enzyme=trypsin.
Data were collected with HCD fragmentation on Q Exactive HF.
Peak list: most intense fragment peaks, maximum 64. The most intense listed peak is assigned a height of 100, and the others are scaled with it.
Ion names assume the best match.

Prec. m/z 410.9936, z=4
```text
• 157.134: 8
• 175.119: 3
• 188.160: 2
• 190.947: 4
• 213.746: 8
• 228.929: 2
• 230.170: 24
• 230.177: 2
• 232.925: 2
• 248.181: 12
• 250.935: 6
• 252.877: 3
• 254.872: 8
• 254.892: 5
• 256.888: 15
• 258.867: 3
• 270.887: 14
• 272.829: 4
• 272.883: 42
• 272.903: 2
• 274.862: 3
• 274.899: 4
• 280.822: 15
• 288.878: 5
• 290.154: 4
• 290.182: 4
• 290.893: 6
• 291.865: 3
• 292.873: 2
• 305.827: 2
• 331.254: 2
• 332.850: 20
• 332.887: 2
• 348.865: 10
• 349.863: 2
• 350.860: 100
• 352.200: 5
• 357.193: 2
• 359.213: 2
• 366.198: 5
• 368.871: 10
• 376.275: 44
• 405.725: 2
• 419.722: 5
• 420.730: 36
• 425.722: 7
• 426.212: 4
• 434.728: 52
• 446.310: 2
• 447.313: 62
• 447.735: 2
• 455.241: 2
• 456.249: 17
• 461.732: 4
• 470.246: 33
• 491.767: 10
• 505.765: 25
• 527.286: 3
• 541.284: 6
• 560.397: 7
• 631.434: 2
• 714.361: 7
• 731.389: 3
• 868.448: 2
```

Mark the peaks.
376.275 -> y1 +K[TMT6plex], 447.313 -> y2 +A, 560.397 -> y3 +L, 631.434 -> y4 +A, 359.213 -> b1 +[TMT6plex]-E, 731.389 -> b4 +RES, 366.198 -> b4++, 868.448 -> b5 +H, 434.728 -> b5++, 290.154 -> b5+++, 470.246 -> b6++ +A, 505.765 -> b7++ +A, 541.284 -> b8++ +A, 714.361 -> b4-NH3, 357.193 -> b4-H2O++, 425.722 -> b5-H2O++, 426.212 -> b5-NH3++, 461.732 -> b6-NH3++, 230.170 -> tag ion

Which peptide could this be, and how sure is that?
{"[TMT6plex]-ERESHAAALAK[TMT6plex]": 0.99}

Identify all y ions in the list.
y1, y2, y3 and y4.